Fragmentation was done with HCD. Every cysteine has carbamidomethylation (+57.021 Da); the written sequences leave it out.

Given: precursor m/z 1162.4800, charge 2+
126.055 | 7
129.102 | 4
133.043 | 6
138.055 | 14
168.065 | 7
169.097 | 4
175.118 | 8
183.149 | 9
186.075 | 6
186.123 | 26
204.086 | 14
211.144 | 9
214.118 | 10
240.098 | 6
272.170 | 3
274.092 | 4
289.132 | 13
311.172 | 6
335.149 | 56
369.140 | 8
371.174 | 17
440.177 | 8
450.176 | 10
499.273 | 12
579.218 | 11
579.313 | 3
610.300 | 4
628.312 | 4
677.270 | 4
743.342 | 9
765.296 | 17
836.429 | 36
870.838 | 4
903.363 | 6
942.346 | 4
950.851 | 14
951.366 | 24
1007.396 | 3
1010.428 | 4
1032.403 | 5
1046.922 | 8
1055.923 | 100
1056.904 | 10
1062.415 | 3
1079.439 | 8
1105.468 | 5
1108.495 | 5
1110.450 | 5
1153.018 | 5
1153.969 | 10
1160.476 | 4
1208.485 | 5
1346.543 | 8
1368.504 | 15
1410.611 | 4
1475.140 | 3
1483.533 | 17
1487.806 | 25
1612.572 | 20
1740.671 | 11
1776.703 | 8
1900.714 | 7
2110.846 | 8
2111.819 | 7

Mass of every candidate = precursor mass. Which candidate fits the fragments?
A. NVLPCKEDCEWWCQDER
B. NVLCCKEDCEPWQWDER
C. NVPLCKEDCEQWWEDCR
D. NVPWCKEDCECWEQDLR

NVPLCKEDCEQWWEDCR, candidate C. b and y ions matched: 14 for A, 5 for B, 21 for C and 7 for D.

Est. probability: 99%
Fragment matches: 133.04 -> immonium C(cam) | 175.12 -> y1 | 183.15 -> PL-28 internal | 186.12 -> a2 | 211.14 -> PL internal | 214.12 -> b2 | 289.13 -> CK internal | 311.17 -> b3 | 335.15 -> y2 | 371.17 -> PLC internal | 450.18 -> y3 | 499.27 -> PLCK internal | 579.22 -> y4 | 628.31 -> PLCKE internal | 743.34 -> PLCKED internal | 765.30 -> y5 | 870.84 -> y12^2+ | 942.35 -> y13-17^2+ | 950.85 -> y13^2+ | 951.37 -> y6 | 1007.40 -> y14^2+ | 1046.92 -> y15-18^2+ | 1055.92 -> y15^2+ | 1062.42 -> y7-17 | 1079.44 -> y7 | 1105.47 -> y16^2+ | 1153.97 -> precursor-17^2+ | 1208.49 -> y8 | 1368.50 -> y9 | 1483.53 -> y10 | 1612.57 -> y11 | 1740.67 -> y12 | 1900.71 -> y13 | 2110.85 -> y15